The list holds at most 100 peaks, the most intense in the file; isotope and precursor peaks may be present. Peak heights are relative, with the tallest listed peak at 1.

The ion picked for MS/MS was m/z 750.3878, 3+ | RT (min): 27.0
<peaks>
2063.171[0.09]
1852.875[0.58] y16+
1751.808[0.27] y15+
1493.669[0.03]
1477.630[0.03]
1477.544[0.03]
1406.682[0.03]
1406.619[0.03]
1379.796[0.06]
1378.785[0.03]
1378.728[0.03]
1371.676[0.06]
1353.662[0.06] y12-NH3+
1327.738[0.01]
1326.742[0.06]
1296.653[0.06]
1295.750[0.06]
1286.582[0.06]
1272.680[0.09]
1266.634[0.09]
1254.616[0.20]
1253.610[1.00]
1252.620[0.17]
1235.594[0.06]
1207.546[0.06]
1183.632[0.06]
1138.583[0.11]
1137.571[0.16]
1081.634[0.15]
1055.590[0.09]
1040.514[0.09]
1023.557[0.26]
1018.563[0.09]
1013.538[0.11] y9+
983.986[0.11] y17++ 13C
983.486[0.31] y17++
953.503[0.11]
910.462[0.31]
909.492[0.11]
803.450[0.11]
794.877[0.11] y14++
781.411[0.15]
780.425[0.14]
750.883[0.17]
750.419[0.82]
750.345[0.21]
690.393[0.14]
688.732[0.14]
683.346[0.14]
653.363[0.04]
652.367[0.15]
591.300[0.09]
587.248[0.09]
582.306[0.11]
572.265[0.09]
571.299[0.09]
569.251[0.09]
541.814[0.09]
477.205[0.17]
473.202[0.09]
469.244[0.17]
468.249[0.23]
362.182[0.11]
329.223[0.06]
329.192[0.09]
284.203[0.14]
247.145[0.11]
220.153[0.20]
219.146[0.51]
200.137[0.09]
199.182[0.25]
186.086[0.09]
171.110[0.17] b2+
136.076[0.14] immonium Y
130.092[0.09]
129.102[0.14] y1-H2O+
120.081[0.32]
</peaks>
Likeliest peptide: VAIITYSMYGHIHTMAEAIK
Confidence: 90%
Molecular formula: C102H161N25O28S2; Mass error: +1.4 ppm; Share of listed intensity explained: 18%; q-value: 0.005; Neutral mass: 2248.142 Da

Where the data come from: The sample: organism: Schwanniomyces etchellsii; strain: CECT 11406; material: yeast cells. The peptides result from digestion with trypsin. Measurements were performed with TripleTOF 6600+ as the instrument.